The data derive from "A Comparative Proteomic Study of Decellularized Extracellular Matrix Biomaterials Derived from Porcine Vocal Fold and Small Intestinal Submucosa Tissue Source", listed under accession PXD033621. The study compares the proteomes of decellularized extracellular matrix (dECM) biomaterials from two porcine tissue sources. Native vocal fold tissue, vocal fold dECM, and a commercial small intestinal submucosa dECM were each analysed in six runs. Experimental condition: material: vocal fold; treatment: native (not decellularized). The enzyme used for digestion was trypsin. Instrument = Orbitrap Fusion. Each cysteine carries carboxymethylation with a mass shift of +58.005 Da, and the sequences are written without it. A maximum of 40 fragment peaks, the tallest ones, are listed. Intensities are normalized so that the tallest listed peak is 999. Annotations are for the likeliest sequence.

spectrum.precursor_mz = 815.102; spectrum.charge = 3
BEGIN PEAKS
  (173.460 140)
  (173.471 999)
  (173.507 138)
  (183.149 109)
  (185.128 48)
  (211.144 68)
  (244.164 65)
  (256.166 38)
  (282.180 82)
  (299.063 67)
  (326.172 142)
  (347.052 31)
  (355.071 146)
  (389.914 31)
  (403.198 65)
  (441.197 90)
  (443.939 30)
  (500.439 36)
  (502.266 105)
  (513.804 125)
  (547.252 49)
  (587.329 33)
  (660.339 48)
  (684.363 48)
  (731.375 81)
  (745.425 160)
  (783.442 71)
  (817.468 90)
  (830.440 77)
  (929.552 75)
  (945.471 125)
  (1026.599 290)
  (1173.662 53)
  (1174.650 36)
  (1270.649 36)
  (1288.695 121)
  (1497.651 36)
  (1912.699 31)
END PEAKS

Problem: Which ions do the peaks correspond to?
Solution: 244.164 y2 | 745.425 y7 | 929.552 y9 | 1026.599 y10 | 513.804 y10 2+ | 1173.662 y11 | 587.329 y11 2+ | 1288.695 y12 | 185.128 b2 | 256.166 b3 | 660.339 b7 | 731.375 b8 | 830.440 b9 | 945.471 b10 | 1270.649 b13 | 282.180 int(PIA) | 326.172 int(DPI) | 403.198 int(APAY) | 441.197 int(DPID) | 502.266 int(PAYAV)

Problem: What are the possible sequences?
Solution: IAAFADAAVDPIDFPIAPAYAVPK (99%)

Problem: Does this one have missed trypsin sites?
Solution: Count: 0.